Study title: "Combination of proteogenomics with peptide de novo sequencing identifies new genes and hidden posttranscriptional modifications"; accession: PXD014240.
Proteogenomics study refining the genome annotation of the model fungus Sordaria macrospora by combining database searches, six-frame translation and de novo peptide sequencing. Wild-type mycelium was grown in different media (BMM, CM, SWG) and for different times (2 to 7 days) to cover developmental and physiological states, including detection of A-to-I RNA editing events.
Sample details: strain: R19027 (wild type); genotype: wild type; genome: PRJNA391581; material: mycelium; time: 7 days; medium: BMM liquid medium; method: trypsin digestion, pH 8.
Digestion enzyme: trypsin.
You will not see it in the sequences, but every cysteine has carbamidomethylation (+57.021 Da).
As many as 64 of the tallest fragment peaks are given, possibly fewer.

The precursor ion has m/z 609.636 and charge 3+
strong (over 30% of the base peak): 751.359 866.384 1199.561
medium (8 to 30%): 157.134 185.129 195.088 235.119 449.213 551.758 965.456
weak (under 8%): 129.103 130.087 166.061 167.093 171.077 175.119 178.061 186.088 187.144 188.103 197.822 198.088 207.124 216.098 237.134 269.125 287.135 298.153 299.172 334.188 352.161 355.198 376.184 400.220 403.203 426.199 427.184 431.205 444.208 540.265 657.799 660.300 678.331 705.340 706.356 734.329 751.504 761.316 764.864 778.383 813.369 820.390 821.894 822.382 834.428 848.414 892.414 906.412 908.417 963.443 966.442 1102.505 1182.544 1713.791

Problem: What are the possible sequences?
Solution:
* LANTLDPHVDPNHNNR: 0.99

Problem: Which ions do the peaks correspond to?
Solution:
y1	175.119
y3	403.203
y4	540.265
y6	751.359
y6 2+	376.184
y7	866.384
y8	965.456
y9	1102.505
y9 2+	551.758
y10	1199.561
y11 2+	657.799
y13 2+	764.864
y14 2+	821.894
y15	1713.791
b2	185.129
b3	299.172
b4	400.220
y6-NH3	734.329
y10-NH3	1182.544
y12-H2O 2+	705.340
y14-NH3 2+	813.369
y15-H2O 2+	848.414
a2	157.134
int AN	186.088
int NT-CO	188.103
int NT-H2O	198.088
int PH-CO	207.124
int NT	216.098
int PH	235.119
int HV	237.134
int ANT-H2O	269.125
int ANT	287.135
int PHV	334.188
int HVD	352.161
int VDPN	426.199
int NTLD	444.208
int DPHV	449.213

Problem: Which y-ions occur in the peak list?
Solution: y1, y3, y4, y6, y7, y8, y9, y10, y11, y13, y14 and y15.

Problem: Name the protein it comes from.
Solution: Uncharacterized protein (SMACR_06048, A0A8S8ZJW9), residues 158 to 173.

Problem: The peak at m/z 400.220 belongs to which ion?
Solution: m/z 400.220 is assigned as b4, that is, the first 4 residues (LANT), charge 1+.

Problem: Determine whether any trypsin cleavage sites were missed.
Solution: None were missed.